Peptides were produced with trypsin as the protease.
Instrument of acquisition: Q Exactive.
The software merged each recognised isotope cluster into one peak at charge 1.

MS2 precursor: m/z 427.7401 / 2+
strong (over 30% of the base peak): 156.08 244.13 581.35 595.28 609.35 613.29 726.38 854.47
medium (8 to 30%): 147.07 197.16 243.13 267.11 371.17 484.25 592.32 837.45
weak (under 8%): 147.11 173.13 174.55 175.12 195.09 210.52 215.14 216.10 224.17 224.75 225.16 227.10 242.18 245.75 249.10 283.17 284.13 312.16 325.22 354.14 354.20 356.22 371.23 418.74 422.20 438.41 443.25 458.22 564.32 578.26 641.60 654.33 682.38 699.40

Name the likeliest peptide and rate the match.
KIEISQH
Confidence: 99%

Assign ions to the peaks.
156.08 [y1], 215.14 [int IE-CO], 216.10 [int SQ], 224.17 [b2-H2O], 225.16 [b2-NH3], 242.18 [b2], 243.13 [int IE], 267.11 [y2-NH3], 284.13 [y2], 354.14 [y3-NH3], 354.20 [b3-NH3], 356.22 [int IEI], 371.17 [y3], 371.23 [b3], 418.74 [precursor-H2O(2+)], 443.25 [int IEIS], 484.25 [y4], 595.28 [y5-H2O], 613.29 [y5], 682.38 [b6-NH3], 699.40 [b6], 726.38 [y6], 854.47 [precursor]

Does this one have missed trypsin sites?
The sequence shows 1: after K1.

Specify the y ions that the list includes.
y1, y2, y3, y4, y5 and y6.

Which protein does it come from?
Large ribosomal subunit protein eL43 (RPL37A, P61513), residues 28 to 34.